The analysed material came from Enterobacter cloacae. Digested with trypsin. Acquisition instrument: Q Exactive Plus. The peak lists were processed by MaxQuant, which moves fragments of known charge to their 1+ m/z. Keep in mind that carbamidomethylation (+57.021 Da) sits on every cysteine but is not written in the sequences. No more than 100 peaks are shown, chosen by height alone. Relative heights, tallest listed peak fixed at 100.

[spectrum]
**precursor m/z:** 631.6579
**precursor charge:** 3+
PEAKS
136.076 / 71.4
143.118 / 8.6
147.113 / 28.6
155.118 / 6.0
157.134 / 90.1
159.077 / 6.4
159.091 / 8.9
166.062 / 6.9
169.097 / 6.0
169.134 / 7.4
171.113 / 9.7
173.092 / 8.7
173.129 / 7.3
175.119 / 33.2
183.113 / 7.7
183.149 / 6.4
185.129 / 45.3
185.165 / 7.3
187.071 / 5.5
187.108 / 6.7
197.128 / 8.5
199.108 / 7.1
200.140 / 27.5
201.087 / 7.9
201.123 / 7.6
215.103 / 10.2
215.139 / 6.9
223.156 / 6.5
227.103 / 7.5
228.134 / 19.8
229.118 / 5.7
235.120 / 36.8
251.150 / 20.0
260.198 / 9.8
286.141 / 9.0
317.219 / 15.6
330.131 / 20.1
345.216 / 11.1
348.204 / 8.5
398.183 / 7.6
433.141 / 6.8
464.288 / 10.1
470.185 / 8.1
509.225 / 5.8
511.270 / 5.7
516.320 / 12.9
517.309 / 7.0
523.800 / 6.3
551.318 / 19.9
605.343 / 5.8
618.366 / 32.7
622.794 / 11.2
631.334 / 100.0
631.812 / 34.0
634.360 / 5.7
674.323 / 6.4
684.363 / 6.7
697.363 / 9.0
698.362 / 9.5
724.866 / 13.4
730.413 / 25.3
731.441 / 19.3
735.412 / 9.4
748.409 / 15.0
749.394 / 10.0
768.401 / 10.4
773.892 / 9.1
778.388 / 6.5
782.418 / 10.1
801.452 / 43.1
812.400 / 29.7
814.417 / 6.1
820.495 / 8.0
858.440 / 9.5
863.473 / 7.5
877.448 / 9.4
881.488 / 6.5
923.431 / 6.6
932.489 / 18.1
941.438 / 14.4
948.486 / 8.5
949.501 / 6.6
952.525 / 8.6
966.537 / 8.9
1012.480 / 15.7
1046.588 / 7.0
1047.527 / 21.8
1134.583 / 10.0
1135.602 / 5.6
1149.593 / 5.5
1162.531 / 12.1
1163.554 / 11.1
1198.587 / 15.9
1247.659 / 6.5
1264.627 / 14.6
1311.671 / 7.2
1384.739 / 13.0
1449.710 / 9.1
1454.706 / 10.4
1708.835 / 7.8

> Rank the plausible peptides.
ALYPHLSVAENM(+15.99)SFGLK - 99%

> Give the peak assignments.
m/z 136.076: immonium Y
m/z 147.113: y1
m/z 157.134: a2
m/z 185.129: b2
m/z 260.198: y2
m/z 317.219: y3
m/z 348.204: int PHL
m/z 398.183: y7-NH3++
m/z 464.288: y4
m/z 511.270: int LYPH
m/z 551.318: y5
m/z 605.343: int PHLSVA
m/z 634.360: y6-CH4SO
m/z 698.362: y6
m/z 724.866: y13++
m/z 748.409: y7-CH4SO
m/z 782.418: b7
m/z 812.400: y7
m/z 863.473: b8-H2O
m/z 877.448: y8-CH4SO
m/z 881.488: b8
m/z 923.431: y8-H2O
m/z 941.438: y8
m/z 948.486: y9-CH4SO
m/z 949.501: y9-CH4SO iso1
m/z 952.525: b9
m/z 1012.480: y9
m/z 1134.583: y11-CH4SO
m/z 1135.602: y11-CH4SO iso1
m/z 1198.587: y11
m/z 1247.659: y12-CH4SO
m/z 1311.671: y12
m/z 1384.739: y13-CH4SO
m/z 1708.835: y15

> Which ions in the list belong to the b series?
b2, b7, b8 and b9.

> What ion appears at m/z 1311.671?
The ion y12 gives the peak at m/z 1311.671; it corresponds to the last 12 residues (LSVAENMSFGLK), charge 1+.

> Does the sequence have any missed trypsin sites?
No missed sites.

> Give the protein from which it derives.
Maltose/maltodextrin import ATP-binding protein MalK (malK, A0ABD0BT51), residues 85 to 101; number of other genes with the same peptide: 2.